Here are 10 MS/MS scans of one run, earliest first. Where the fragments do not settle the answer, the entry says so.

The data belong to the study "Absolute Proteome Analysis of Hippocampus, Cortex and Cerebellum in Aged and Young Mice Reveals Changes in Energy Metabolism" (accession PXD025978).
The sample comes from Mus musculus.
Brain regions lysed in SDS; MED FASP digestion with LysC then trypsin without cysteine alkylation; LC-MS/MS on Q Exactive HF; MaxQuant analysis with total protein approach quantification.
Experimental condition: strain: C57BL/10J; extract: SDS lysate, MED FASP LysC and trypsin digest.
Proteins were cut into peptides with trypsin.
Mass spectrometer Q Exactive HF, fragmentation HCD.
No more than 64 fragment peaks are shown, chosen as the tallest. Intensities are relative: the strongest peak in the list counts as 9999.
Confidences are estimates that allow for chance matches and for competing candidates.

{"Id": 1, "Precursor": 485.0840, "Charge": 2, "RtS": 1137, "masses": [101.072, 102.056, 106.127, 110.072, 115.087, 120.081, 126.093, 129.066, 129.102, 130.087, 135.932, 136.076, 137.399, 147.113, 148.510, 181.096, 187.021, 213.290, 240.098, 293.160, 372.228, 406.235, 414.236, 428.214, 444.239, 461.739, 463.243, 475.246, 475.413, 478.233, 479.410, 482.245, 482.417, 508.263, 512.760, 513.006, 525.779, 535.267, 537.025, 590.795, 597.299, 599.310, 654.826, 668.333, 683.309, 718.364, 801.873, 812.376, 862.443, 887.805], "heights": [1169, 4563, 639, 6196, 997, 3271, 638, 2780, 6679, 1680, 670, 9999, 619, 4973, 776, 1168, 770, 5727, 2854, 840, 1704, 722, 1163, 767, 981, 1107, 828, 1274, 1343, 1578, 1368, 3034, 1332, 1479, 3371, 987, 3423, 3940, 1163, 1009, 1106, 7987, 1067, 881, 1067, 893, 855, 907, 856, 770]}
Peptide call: unknown
Precursor neutral mass: 968.153 Da

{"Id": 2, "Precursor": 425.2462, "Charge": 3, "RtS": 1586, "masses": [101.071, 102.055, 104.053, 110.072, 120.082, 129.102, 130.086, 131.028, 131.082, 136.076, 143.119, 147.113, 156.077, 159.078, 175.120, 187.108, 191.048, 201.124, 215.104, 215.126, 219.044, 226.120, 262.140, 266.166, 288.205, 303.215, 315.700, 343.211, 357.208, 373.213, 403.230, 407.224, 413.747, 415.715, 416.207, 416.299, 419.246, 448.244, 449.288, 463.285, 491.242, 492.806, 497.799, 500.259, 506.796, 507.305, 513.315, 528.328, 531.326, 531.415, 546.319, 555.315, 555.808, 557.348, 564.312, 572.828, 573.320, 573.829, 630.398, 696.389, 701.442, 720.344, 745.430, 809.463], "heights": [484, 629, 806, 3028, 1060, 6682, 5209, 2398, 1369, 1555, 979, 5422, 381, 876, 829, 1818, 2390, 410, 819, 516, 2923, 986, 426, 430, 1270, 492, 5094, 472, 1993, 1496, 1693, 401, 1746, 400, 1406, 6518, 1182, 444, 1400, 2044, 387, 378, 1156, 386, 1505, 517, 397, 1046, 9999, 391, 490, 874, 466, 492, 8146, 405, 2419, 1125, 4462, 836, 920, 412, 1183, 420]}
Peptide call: RIRASELVSDK
Assignment confidence: likely
Precursor neutral mass: 1272.717 Da
Peak labels: 102.055 (imm(E)), 129.102 (y1-H2O), 130.086 (y1-NH3), 147.113 (y1), 262.140 (y2), 357.208 (b6^2), 373.213 (y10^3), 413.747 (b7^2), 415.715 (y8-H2O^2), 416.207 (y8-NH3^2), 419.246 (prec-H2O^3), 448.244 (y4), 463.285 (b8^2), 497.799 (b9-H2O^2), 506.796 (b9^2), 555.315 (b10-H2O^2), 555.808 (b10-NH3^2), 564.312 (b10^2), 696.389 (b6-NH3), 809.463 (b7-NH3)

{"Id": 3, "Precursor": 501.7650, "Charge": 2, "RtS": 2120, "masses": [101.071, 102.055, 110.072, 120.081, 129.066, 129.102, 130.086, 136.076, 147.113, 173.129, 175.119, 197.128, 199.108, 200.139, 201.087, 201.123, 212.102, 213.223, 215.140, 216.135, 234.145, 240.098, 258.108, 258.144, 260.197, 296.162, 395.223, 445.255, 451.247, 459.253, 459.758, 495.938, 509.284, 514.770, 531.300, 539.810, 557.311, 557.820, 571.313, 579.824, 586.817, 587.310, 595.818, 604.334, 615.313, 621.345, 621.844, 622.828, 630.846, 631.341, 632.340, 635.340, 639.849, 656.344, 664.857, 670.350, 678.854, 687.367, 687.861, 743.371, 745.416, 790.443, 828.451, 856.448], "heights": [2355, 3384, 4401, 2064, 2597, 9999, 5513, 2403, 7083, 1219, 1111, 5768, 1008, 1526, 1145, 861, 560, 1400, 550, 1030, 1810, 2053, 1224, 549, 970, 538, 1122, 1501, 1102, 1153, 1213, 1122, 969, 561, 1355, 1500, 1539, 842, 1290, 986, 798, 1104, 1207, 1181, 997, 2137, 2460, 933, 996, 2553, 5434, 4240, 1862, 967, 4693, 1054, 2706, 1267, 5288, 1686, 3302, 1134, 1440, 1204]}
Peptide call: EQISEQLR
Assignment confidence: possible
Precursor neutral mass: 1001.515 Da
Peak labels: 101.071 (imm(Q)), 102.055 (a1), 175.119 (y1), 240.098 (b2-H2O), 258.108 (b2), 615.313 (y5-NH3), 632.340 (y5), 745.416 (y6), 856.448 (y7-NH3)

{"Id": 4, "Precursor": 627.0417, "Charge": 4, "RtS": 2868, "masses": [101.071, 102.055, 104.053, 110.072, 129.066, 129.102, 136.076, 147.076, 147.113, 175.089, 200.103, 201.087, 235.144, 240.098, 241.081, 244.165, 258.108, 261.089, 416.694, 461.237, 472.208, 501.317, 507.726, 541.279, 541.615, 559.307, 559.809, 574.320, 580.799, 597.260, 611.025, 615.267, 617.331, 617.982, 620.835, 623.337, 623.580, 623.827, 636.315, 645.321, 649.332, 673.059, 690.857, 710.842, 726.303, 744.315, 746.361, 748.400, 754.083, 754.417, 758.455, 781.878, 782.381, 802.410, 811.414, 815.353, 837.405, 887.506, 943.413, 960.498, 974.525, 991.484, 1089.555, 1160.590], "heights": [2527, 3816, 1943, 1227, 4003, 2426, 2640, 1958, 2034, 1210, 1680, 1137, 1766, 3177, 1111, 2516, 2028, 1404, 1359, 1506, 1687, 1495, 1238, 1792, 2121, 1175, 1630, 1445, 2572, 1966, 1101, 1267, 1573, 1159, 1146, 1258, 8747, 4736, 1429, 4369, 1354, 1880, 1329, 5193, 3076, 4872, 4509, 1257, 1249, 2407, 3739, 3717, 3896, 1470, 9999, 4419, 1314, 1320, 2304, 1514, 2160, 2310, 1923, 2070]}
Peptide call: unidentified
Precursor neutral mass: 2504.138 Da

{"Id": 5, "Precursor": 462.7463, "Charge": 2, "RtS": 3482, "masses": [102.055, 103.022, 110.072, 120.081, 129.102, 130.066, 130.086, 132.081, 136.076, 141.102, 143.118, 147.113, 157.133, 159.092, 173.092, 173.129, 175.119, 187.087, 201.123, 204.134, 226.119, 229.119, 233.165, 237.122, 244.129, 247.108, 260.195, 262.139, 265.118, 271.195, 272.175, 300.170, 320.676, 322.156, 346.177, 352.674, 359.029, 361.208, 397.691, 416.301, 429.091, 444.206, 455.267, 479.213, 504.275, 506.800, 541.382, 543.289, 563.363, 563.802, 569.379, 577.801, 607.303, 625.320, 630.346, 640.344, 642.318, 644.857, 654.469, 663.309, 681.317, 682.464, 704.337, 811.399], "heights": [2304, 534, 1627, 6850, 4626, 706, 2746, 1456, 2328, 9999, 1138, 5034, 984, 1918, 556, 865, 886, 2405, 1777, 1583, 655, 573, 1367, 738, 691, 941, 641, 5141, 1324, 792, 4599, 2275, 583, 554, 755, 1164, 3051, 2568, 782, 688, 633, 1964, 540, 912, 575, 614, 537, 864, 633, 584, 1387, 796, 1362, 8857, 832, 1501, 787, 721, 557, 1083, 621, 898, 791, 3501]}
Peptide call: LWYTVDK
Assignment confidence: likely
Precursor neutral mass: 923.478 Da
Peak labels: 129.102 (y1-H2O), 130.086 (y1-NH3), 136.076 (imm(Y)), 147.113 (y1), 159.092 (imm(W)), 244.129 (y2-H2O), 262.139 (y2), 272.175 (a2), 300.170 (b2), 361.208 (y3), 397.691 (y6-NH3^2), 479.213 (internal YTVD), 607.303 (y5-H2O), 625.320 (y5), 811.399 (y6)

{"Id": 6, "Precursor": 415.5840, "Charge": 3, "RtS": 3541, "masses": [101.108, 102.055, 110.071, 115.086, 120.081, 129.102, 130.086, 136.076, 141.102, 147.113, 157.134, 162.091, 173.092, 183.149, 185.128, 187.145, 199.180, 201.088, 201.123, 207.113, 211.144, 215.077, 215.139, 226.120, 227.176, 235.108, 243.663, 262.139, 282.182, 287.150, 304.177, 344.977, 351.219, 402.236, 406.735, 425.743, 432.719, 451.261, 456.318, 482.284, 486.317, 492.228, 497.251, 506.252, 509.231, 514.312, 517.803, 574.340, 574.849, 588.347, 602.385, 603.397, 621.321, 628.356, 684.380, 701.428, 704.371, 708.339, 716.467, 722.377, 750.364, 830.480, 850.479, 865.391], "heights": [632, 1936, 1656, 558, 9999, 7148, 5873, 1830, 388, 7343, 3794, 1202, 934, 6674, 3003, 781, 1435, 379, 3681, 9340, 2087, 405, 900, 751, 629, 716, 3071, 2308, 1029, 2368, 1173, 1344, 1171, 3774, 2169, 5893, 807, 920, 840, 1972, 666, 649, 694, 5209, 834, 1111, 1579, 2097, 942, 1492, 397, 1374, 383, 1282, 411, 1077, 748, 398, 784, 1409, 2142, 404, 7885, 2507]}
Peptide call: none found
Precursor neutral mass: 1243.730 Da

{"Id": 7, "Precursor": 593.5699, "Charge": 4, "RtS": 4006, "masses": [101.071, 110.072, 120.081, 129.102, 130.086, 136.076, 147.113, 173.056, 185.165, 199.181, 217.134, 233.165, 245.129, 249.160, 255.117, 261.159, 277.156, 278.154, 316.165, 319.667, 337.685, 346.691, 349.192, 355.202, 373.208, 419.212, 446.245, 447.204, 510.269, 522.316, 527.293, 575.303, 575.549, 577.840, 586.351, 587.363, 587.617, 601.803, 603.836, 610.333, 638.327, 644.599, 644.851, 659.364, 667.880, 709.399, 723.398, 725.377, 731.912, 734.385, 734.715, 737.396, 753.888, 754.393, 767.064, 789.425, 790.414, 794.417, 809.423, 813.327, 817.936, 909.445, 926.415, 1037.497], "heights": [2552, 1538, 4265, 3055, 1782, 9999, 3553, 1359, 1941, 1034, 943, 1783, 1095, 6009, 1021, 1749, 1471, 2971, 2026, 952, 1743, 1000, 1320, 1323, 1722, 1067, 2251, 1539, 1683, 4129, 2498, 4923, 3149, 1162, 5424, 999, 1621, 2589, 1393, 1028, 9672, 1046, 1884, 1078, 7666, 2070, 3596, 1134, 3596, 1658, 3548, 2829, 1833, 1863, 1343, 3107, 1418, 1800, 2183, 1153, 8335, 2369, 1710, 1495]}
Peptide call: unassigned
Precursor neutral mass: 2370.250 Da

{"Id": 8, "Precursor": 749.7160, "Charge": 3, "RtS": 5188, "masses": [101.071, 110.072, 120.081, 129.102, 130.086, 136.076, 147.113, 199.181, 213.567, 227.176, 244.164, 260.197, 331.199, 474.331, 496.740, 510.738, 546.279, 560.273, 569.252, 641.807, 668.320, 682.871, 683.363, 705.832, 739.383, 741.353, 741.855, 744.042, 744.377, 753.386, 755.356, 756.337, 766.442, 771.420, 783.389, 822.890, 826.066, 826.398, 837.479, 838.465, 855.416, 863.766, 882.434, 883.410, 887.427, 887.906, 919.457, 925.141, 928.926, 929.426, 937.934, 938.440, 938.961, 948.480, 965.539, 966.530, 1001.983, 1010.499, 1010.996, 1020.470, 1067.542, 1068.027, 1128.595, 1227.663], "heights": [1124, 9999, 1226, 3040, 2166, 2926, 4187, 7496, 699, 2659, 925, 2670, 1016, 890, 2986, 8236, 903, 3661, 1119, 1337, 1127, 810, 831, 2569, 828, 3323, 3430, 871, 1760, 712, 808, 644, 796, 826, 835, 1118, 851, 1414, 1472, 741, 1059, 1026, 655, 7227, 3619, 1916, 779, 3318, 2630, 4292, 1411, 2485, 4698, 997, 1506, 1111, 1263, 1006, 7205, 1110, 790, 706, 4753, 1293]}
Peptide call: no reliable match
Precursor neutral mass: 2246.126 Da

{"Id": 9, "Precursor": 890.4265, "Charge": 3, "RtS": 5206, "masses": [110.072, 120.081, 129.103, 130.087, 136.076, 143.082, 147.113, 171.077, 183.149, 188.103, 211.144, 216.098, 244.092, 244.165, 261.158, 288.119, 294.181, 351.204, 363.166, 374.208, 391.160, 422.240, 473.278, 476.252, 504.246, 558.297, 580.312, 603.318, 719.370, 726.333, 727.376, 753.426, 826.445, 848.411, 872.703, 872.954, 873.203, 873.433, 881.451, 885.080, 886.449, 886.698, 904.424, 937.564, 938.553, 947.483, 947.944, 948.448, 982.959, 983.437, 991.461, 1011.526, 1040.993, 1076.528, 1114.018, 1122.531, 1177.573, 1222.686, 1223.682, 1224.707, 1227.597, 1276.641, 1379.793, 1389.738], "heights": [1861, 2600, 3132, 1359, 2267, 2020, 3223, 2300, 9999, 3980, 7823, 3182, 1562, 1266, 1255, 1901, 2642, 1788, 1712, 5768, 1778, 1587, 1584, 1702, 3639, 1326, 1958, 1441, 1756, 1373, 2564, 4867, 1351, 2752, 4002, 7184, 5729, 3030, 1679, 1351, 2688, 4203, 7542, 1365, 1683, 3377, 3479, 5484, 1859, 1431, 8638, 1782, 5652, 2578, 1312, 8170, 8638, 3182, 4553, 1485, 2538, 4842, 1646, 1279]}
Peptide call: no reliable match
Precursor neutral mass: 2668.258 Da
Seems to contain ions of: GADFLVTEVENGGSLGSK/2 at m/z 890.44, with 147.113 (y1), 244.092 (b3), 391.160 (b4), 504.246 (b5), 603.318 (b6), 719.370 (y8), 848.411 (y9), 947.483 (y10), 1076.528 (y11), 1177.573 (y12), 1276.641 (y13)

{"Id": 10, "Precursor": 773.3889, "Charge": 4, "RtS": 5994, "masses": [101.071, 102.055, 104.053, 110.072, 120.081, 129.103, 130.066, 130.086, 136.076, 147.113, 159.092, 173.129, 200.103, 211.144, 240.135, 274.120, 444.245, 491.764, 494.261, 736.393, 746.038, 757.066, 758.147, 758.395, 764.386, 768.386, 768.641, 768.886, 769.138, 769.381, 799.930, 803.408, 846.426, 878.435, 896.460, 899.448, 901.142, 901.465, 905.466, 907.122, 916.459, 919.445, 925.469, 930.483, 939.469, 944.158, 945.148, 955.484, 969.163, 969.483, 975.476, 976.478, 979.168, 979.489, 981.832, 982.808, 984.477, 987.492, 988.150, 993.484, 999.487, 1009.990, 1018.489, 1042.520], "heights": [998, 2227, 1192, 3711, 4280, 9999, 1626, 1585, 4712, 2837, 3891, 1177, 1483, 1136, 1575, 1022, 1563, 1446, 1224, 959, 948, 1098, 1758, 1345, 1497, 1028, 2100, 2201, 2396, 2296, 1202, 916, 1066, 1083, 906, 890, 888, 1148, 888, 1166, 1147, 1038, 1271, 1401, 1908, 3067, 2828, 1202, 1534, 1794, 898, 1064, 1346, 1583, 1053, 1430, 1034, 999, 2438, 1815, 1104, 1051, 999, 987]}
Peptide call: no confident match
Precursor neutral mass: 3089.526 Da